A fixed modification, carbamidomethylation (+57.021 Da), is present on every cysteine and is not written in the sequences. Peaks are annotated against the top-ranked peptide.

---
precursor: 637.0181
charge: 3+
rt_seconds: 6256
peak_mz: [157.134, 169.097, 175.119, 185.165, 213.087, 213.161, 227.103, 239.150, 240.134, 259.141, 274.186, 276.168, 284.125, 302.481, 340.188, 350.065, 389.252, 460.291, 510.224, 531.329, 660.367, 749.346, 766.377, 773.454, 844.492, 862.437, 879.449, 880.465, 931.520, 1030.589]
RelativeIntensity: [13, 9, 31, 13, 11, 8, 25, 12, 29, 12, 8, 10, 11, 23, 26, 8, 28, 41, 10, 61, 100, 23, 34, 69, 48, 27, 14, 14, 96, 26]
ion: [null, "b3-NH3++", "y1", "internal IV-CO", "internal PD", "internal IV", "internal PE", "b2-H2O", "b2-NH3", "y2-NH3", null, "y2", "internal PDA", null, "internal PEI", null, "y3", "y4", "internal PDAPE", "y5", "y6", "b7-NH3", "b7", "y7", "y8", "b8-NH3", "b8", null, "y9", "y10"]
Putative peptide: QKPDAPEIVSAIEAALTR
Confidence: 0.99
Monoisotopic mass: 1908.0316 Da; Share of listed intensity explained: 92%; Backbone bonds with an ion: 11 of 17; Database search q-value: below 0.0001; Measured neutral mass: 1908.032 Da

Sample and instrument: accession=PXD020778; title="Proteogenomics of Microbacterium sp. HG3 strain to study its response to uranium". Species: Microbacterium sp. The proteins were cleaved with trypsin. The data come from Q Exactive HF.